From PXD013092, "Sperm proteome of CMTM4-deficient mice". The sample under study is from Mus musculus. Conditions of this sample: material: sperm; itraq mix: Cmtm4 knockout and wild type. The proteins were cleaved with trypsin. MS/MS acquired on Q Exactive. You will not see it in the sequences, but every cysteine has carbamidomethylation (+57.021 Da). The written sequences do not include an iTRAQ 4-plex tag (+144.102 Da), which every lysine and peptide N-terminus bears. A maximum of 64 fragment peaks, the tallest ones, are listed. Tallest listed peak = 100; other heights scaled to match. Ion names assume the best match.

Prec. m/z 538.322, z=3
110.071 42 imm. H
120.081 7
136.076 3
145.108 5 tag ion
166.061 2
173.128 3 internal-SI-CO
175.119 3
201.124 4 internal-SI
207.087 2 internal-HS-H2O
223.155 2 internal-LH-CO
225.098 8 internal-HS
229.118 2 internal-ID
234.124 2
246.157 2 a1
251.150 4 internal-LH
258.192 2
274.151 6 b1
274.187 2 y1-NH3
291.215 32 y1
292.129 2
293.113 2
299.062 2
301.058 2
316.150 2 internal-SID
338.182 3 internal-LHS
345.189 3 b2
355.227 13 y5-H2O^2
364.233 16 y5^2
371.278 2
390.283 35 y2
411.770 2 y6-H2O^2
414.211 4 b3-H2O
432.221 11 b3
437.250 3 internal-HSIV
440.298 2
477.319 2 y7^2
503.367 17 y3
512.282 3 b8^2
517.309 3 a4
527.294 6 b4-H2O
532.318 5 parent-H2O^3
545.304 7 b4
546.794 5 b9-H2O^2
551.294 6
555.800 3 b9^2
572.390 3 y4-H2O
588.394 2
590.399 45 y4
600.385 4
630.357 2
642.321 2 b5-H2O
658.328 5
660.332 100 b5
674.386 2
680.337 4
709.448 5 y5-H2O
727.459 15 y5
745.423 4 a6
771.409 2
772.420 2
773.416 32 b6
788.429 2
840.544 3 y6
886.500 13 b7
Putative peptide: EASIDILHSIVK 0.99
Theoretical neutral mass: 1611.9439 Da
Share of listed intensity explained: 89%
Backbone bonds with an ion: 11 of 11
From protein: 26S proteasome non-ATPase regulatory subunit 11 (Psmd11, Q8BG32)
Location: 21-32
Organism: Mus musculus
Observed mass: 1611.944 Da